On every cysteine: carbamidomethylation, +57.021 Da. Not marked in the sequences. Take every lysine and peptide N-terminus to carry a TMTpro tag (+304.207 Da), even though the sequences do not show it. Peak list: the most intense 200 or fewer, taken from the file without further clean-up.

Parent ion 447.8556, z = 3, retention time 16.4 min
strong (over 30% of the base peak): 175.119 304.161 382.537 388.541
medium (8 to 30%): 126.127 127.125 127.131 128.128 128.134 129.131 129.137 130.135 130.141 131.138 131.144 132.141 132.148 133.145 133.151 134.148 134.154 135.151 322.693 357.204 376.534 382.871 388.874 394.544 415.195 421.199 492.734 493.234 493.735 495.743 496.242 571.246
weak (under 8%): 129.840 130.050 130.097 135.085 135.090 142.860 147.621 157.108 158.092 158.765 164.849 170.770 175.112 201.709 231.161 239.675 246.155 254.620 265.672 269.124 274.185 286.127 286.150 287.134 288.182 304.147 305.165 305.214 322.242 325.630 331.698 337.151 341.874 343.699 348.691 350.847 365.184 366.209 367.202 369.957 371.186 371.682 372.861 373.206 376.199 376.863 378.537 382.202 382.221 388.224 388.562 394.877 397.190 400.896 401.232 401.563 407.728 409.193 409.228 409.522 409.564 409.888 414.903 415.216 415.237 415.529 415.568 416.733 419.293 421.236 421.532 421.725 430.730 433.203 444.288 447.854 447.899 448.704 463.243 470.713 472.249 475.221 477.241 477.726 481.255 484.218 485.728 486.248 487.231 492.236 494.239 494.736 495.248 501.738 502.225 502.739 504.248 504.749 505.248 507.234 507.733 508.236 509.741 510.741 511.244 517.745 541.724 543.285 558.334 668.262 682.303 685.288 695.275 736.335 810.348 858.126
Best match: RNS[Phospho]S[Phospho]EER (confidence 0.99)
PTMs: phosphorylation on S3 and phosphorylation on S4 | Formula: C40[13C]7H83N15[15N]2O24P2 | Precursor mass error: +0.2 ppm | Intensity explained: 41% | Cleavages seen: 6 of 6 | Observed mass: 1340.545 Da | Residues the ladder does not order: none
Explained peaks: reporter = 126.127, reporter = 127.125, reporter = 127.131, reporter = 128.128, reporter = 128.134, reporter = 129.131, reporter = 129.137, reporter = 130.135, reporter = 130.141, reporter = 131.138, reporter = 131.144, reporter = 132.141, reporter = 132.148, reporter = 133.145, reporter = 133.151, reporter = 134.148, reporter = 134.154, reporter = 135.151, y1-H2O = 157.108, y1-NH3 = 158.092, y1 = 175.119, b1²⁺ = 231.161, y2-H2O = 286.150, y2-NH3 = 287.134, b2²⁺ = 288.182, y2 = 304.161, y2+i = 305.165, cleaved tag = 305.214, b3-H3PO4²⁺ = 322.693, b3²⁺ = 371.682, prec-H3PO4³⁺ = 415.195, prec-H3PO4³⁺+i = 415.529, y3 = 433.203, prec³⁺ = 447.854, b5-H3PO4²⁺ = 470.713, y4-H3PO4 = 502.225, b2-NH3 = 558.334

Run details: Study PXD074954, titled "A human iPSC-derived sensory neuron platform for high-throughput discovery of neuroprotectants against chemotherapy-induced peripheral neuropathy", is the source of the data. The origin of the sample is Homo sapiens. Conditions of this sample: run type: fraction series; extract: Fe-NTA phosphopeptide enrichment; fraction: 17. Cleavage enzyme: trypsin. The instrument in this experiment was Orbitrap Ascend; ions were fragmented by HCD.